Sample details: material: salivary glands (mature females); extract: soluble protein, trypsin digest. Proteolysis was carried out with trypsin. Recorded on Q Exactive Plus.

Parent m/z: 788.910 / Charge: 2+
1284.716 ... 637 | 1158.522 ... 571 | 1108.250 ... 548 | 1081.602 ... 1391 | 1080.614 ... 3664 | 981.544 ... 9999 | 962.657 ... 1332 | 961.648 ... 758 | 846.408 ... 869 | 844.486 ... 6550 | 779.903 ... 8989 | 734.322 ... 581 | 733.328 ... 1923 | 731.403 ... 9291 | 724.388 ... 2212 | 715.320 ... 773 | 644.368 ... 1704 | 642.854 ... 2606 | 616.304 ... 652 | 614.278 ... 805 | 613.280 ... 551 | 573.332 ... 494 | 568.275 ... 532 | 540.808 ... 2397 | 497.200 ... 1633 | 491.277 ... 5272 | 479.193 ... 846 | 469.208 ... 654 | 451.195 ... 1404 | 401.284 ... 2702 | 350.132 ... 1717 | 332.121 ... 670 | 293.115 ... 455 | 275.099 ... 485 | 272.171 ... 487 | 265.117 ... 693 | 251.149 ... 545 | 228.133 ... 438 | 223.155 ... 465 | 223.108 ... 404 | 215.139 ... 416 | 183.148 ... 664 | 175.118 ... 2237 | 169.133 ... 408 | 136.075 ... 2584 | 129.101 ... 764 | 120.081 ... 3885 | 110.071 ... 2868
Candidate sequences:
  EYGFVHLSAGDLLR: 0.99
Molecular formula: C72H109N19O21
Cleavages seen: 11 of 13
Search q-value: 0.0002
Measured neutral mass: 1575.805 Da
Residues whose order the peaks leave open: G10-D11
Peak annotations:
1284.716 ... 637 y12 | 1158.522 ... 571 b11-H2O | 1108.250 ... 548 unassigned | 1081.602 ... 1391 unassigned | 1080.614 ... 3664 y10 | 981.544 ... 9999 y9 | 962.657 ... 1332 unassigned | 961.648 ... 758 unassigned | 846.408 ... 869 b7 | 844.486 ... 6550 y8 | 779.903 ... 8989 prec-H2O++ | 734.322 ... 581 unassigned | 733.328 ... 1923 b6 | 731.403 ... 9291 y7 | 724.388 ... 2212 y13++ | 715.320 ... 773 b6-H2O | 644.368 ... 1704 y6 | 642.854 ... 2606 y12++ | 616.304 ... 652 unassigned | 614.278 ... 805 unassigned | 613.280 ... 551 unassigned | 573.332 ... 494 y5 | 568.275 ... 532 unassigned | 540.808 ... 2397 y10++ | 497.200 ... 1633 b4 | 491.277 ... 5272 y9++ | 479.193 ... 846 b4-H2O | 469.208 ... 654 a4 | 451.195 ... 1404 unassigned | 401.284 ... 2702 y3 | 350.132 ... 1717 b3 | 332.121 ... 670 b3-H2O | 293.115 ... 455 b2 | 275.099 ... 485 b2-H2O | 272.171 ... 487 unassigned | 265.117 ... 693 a2 | 251.149 ... 545 internal HL | 228.133 ... 438 unassigned | 223.155 ... 465 internal HL-CO | 223.108 ... 404 unassigned | 215.139 ... 416 unassigned | 183.148 ... 664 unassigned | 175.118 ... 2237 y1 | 169.133 ... 408 unassigned | 136.075 ... 2584 imm. Y | 129.101 ... 764 unassigned | 120.081 ... 3885 imm. F | 110.071 ... 2868 imm. H